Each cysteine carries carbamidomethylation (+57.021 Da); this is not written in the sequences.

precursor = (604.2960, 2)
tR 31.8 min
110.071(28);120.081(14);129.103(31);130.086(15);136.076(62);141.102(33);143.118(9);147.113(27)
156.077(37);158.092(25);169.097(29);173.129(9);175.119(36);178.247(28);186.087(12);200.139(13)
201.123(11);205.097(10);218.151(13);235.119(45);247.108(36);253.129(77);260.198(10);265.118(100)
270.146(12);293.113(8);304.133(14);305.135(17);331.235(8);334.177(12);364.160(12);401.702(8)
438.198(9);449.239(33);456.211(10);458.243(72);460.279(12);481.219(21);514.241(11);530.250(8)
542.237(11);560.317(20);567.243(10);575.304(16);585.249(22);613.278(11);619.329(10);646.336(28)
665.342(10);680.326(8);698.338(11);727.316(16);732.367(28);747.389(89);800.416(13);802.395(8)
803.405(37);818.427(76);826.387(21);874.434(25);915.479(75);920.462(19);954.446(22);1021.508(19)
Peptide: EYPATADEIAK
Probability: 99%
Next best: none
PTMs: none; Precursor mass error: +0.5 ppm; Matched intensity: 51%; Protein match: AAA ATPase (Moth_0291, Q2RLR4); Observed mass: 1206.577 Da; Residues whose order the peaks leave open: E1-Y2
Fragment assignments:
110.071(28) "n/a";120.081(14) "n/a";129.103(31) "y1-H2O+";130.086(15) "y1-NH3+";136.076(62) "immonium Y";141.102(33) "int(PA-CO)";143.118(9) "n/a";147.113(27) "y1+"
156.077(37) "n/a";158.092(25) "n/a";169.097(29) "int(PA)";173.129(9) "n/a";175.119(36) "n/a";178.247(28) "n/a";186.087(12) "n/a";200.139(13) "y2-H2O+"
201.123(11) "y2-NH3+";205.097(10) "n/a";218.151(13) "y2+";235.119(45) "n/a";247.108(36) "n/a";253.129(77) "n/a";260.198(10) "n/a";265.118(100) "a2+"
270.146(12) "int(PAT)";293.113(8) "b2+";304.133(14) "n/a";305.135(17) "n/a";331.235(8) "y3+";334.177(12) "n/a";364.160(12) "n/a";401.702(8) "n/a"
438.198(9) "n/a";449.239(33) "y9-H2O++";456.211(10) "int(PATAD)";458.243(72) "y9++";460.279(12) "y4+";481.219(21) "n/a";514.241(11) "n/a";530.250(8) "n/a"
542.237(11) "n/a";560.317(20) "n/a";567.243(10) "n/a";575.304(16) "y5+";585.249(22) "int(PATADE)";613.278(11) "n/a";619.329(10) "n/a";646.336(28) "y6+"
665.342(10) "n/a";680.326(8) "n/a";698.338(11) "n/a";727.316(16) "n/a";732.367(28) "n/a";747.389(89) "y7+";800.416(13) "y8-H2O+";802.395(8) "n/a"
803.405(37) "n/a";818.427(76) "y8+";826.387(21) "n/a";874.434(25) "n/a";915.479(75) "y9+";920.462(19) "n/a";954.446(22) "n/a";1021.508(19) "n/a"
Further peaks fit a co-eluting peptide: GLYAAGDGAGVTR [z=2] - y1+ at 175.119 | b3+ at 334.177 | y6+ at 560.317 | y8+ at 732.367 | y9+ at 803.405 | y10+ at 874.434

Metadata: Species of origin: Moorella thermoacetica ATCC 39073. Sample conditions: strain: ATCC 39073. The enzyme used for digestion was trypsin. The instrument in this experiment was Orbitrap Fusion Lumos; ions were fragmented by HCD.